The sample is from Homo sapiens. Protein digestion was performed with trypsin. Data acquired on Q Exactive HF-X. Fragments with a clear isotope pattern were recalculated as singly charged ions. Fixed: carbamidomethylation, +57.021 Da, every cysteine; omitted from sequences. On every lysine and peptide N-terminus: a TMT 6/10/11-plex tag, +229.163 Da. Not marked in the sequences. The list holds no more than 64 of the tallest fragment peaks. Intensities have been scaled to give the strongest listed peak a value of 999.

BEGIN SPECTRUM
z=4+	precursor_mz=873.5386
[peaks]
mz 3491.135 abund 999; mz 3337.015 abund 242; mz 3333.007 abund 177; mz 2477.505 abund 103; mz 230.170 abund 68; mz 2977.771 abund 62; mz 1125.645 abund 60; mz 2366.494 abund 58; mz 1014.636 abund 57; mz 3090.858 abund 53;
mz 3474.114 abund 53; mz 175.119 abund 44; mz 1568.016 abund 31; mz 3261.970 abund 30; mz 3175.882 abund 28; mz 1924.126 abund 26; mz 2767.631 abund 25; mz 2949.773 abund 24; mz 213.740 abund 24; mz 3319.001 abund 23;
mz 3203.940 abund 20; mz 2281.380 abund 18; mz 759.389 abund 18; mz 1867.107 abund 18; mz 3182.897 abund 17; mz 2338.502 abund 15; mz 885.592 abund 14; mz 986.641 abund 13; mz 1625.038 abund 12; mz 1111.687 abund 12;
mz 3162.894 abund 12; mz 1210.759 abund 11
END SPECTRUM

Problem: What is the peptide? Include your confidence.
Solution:
  VKAQEPVKGPVSTKPGSCPIILIR, probability 99%

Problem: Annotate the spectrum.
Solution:
y1 175.119
cleaved tag 230.170
b4 885.592
a5 986.641
b5 1014.636
b6 1111.687
y10 1125.645
b7 1210.759
b8 1568.016
b9 1625.038
y15 1867.107
y16 1924.126
y17 2281.380
a14 2338.502
b14 2366.494
y19 2477.505
b18 2767.631
a20 2949.773
b20 2977.771
b21 3090.858
y23 3162.894
b22 3203.940
p 3491.135